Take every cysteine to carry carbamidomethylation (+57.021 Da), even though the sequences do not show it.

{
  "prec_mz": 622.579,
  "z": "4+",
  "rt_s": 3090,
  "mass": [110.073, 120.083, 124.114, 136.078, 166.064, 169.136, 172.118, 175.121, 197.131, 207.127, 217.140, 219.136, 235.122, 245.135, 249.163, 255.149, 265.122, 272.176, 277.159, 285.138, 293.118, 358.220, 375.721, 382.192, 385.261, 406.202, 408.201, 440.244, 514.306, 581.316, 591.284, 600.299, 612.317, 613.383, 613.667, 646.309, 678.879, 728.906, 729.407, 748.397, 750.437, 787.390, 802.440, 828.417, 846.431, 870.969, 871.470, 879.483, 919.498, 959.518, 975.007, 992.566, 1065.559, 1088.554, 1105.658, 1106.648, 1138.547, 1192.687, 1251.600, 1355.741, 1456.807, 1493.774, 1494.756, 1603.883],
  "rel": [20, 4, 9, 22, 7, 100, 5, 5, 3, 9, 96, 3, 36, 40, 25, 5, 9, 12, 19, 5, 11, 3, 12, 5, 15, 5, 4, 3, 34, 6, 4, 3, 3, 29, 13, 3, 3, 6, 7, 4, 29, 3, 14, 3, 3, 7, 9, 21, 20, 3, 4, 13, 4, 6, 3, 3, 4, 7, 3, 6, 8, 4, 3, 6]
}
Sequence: LMIYEPHFTYSLLEHVELPR 99%
Modifications: none
Molecular formula: C117H175N27O31S
Explained intensity: 72%
Bonds covered: 16 of 19
Species: Homo sapiens
Interpreted peaks:
immonium H 110.073
immonium F 120.083
immonium Y 136.078
y1 175.121
int PH-28 207.127
a2 217.140
int PH 235.122
b2 245.135
int IY-28 249.163
y2-17 255.149
int TY 265.122
y2 272.176
int IY 277.159
int HF 285.138
int YE 293.118
b3 358.220
y6(2+) 375.721
int PHF 382.192
y3 385.261
int IYE 406.202
int MIY 408.201
y7(2+) 440.244
y4 514.306
int PHFTY 646.309
y12(2+) 728.906
y12(2+) iso1 729.407
y18(3+) 748.397
y6 750.437
y13(2+) 802.440
y14(2+) 870.969
y14(2+) iso1 871.470
y7 879.483
y15(2+) 919.498
y16-18(2+) 975.007
y8 992.566
y17(2+) 1065.559
y9 1105.658
y10 1192.687
y11 1355.741
y12 1456.807
y13 1603.883

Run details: Sampled organism(s): Homo sapiens. Fragment ions were generated by HCD.